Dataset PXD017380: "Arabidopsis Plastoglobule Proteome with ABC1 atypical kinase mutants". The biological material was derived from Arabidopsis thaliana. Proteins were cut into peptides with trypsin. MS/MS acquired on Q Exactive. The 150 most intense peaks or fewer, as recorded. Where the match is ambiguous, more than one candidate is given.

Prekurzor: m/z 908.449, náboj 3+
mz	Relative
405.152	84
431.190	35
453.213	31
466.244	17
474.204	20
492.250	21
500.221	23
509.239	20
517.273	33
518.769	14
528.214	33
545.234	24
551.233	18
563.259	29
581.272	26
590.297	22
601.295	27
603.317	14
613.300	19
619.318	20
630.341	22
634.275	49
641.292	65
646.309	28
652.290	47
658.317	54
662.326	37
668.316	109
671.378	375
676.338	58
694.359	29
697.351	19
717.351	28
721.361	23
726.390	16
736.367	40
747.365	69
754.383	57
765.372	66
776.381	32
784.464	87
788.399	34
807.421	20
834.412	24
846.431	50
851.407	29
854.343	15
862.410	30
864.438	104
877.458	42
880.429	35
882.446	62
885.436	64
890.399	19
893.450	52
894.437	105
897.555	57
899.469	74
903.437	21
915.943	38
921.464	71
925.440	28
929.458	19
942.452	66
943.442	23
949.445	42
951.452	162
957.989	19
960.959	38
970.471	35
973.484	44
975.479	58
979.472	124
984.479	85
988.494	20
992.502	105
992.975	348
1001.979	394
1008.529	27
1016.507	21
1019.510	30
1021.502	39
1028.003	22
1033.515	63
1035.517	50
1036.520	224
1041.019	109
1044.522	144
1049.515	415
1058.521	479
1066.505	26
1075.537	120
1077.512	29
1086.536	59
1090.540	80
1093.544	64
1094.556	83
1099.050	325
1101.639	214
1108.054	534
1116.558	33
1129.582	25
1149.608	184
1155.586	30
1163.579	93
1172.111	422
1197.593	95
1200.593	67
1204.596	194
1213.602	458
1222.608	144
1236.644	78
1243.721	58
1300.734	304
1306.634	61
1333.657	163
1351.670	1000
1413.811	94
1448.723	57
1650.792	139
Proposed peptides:
1. GPFENLLQHLSDPW(ox)HNTIVQTFN: 0.80
2. GPFENLLQHLSDP(ox)WHNTIVQTFN: 0.05
3. GPFENLLQHLSDPWH(ox)NTIVQTFN: 0.05
The peaks do not settle the modification site.
Neutral mass: 2722.325 Da
Annotated peaks (first sequence): b4 at 431.190; int(HLSD) at 453.213; int(QHLS) at 466.244; y4 at 509.239; b9^2+ at 518.769; b5-NH3 at 528.214; b5 at 545.234; y5-H2O at 590.297; b6-NH3 at 641.292; int(PW(ox)HNT) at 652.290; b6 at 658.317; b12^2+ at 676.338; b7-NH3 at 754.383; int(PW(ox)HNTI) at 765.372; b8-NH3 at 882.446; b15-H2O^2+ at 885.436; b15^2+ at 894.437; b8 at 899.469; b16-H2O^2+ at 942.452; b16^2+ at 951.452; b17-H2O^2+ at 992.975; b17^2+ at 1001.979; a9 at 1008.529; b9-NH3 at 1019.510; y17^2+ at 1033.515; b9 at 1036.520; b18-H2O^2+ at 1049.515; b18^2+ at 1058.521; b19-H2O^2+ at 1099.050; b19^2+ at 1108.054; b10 at 1149.608; b20-NH3^2+ at 1163.579; b21-H2O^2+ at 1213.602; b21^2+ at 1222.608; b11 at 1236.644; y22^2+ at 1333.657; b12 at 1351.670; b13 at 1448.723; b14 at 1650.792